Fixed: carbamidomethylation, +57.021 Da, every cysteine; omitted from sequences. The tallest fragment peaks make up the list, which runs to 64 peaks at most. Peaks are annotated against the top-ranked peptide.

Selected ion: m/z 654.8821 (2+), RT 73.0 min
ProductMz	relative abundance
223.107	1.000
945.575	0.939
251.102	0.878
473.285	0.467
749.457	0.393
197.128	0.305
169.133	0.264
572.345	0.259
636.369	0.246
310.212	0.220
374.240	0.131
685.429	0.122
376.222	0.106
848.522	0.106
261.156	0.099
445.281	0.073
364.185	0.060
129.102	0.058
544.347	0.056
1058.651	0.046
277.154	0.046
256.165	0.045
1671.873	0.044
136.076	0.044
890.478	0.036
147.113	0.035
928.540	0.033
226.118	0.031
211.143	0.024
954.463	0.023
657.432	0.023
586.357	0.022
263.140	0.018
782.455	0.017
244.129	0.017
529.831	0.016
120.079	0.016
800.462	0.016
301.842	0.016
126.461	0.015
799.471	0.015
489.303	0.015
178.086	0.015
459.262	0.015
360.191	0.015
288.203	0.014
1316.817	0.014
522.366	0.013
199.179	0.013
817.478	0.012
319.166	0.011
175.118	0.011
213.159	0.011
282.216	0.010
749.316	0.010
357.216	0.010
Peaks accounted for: y1 at 147.11, y2 at 261.16, y3 at 374.24, y5 at 636.37, y6 at 749.46, y7 at 848.52, y8 at 945.58, y8++ at 473.29, y9 at 1058.65, y9++ at 529.83, b2 at 251.10, b3 at 364.19, y1-H2O at 129.10, y2-NH3 at 244.13, y3-NH3 at 357.22, y8-NH3 at 928.54, a2 at 223.11, internal PV-CO at 169.13, internal PV at 197.13, internal IP at 211.14, internal VI at 213.16, internal YV at 263.14, internal YI at 277.15, internal IPV at 310.21, internal VIY at 376.22, internal IYVL at 489.30, internal PVIYV at 572.35, internal PVIYVL at 685.43, imm(Y) at 136.08
Ranked matches:
  SYIPVIYVLNK (prob. 0.99)
Modifications: none
Molecular formula: C64H101N13O16
Monoisotopic mass: 1307.7489 Da
Precursor error: +0.6 ppm
Backbone bonds with an ion: 8 of 10
Source protein: Ribosome-interacting GTPase 1 (SMACR_06440, A0A8S8ZH92)
Residues: 239-249

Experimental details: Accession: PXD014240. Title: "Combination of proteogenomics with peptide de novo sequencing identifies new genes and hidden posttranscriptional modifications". The sample derives from Sordaria macrospora. The sample: strain: R19027 (wild type); genotype: wild type; genome: PRJNA391581; material: mycelium; time: 7 days; medium: BMM liquid medium; method: trypsin digestion, pH 8. enzyme=trypsin.